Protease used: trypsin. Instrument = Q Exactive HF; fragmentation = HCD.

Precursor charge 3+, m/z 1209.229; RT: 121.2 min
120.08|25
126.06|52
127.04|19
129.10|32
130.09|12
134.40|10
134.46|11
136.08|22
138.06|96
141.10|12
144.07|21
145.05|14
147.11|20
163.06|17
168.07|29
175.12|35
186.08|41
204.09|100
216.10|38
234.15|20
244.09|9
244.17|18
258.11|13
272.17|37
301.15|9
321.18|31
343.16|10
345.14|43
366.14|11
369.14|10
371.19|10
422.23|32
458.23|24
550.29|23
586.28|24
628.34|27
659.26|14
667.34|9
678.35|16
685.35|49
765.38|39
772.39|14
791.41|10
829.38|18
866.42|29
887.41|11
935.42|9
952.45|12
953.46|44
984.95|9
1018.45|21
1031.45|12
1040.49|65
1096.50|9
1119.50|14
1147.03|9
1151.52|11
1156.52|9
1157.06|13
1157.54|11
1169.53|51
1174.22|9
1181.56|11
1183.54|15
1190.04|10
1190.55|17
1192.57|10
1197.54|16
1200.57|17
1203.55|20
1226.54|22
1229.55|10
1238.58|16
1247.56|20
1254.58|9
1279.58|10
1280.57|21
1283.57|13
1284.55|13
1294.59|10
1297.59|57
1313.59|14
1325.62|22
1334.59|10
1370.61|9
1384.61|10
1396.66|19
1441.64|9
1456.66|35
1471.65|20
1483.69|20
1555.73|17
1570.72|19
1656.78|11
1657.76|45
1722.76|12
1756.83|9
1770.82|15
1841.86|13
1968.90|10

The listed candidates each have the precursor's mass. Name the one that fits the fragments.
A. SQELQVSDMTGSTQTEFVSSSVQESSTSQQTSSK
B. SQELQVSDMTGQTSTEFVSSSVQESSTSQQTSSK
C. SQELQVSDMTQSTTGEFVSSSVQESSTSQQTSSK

C, that is, SQELQVSDMTQSTTGEFVSSSVQESSTSQQTSSK.

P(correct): 99%
Explained peaks: 147.11 = y1, 234.15 = y2, 321.18 = y3, 422.23 = y4, 550.29 = y5, 678.35 = y6, 765.38 = y7, 866.42 = y8, 953.46 = y9, 1040.49 = y10, 1169.53 = y11, 1297.59 = y12, 1396.66 = y13, 1483.69 = y14, 1570.72 = y15, 1657.76 = y16, 829.38 = y16++, 1756.83 = y17, 952.45 = y18++, 1190.04 = y23++, 216.10 = b2, 345.14 = b3, 458.23 = b4, 586.28 = b5, 685.35 = b6, 772.39 = b7, 887.41 = b8, 1018.45 = b9, 1119.50 = b10, 1247.56 = b11, 1334.59 = b12, 1722.76 = b16, 1968.90 = b18, 129.10 = y1-H2O, 130.09 = y1-NH3, 1151.52 = y11-H2O, 1279.58 = y12-H2O, 1280.57 = y12-NH3, 667.34 = b6-H2O, 1229.55 = b11-H2O, 1203.55 = precursor-NH3+++, 258.11 = internal QE, 371.19 = internal QEL, 120.08 = F immonium, 1190.55 = y23++ iso1